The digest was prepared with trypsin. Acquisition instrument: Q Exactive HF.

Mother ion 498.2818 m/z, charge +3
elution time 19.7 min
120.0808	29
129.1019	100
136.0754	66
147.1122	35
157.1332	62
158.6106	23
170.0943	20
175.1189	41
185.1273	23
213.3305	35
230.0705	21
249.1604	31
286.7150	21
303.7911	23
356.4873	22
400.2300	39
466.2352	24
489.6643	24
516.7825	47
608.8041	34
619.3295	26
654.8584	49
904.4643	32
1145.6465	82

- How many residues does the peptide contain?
  Number of residues: 13.

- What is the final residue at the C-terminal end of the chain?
  R, arginine.

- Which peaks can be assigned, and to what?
  175.1189 [y1], 400.2300 [y3], 904.4643 [y8], 516.7825 [y9^2], 1145.6465 [y10], 654.8584 [y11^2], 185.1273 [b2], 157.1332 [a2], 136.0754 [imm(Y)]

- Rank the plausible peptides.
  1) ALYIKSTMGKPQR | near certain, 99%

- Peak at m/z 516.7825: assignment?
  m/z 516.7825 is due to y9^2, that is, the last 9 residues (KSTMGKPQR), charge 2+.

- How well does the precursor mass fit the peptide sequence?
  The deviation from the calculated m/z of 498.2817 is +0.3 ppm.

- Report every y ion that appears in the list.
  y1, y3, y8, y9, y10 and y11.

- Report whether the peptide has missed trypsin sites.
  Total missed: 1 (after K5).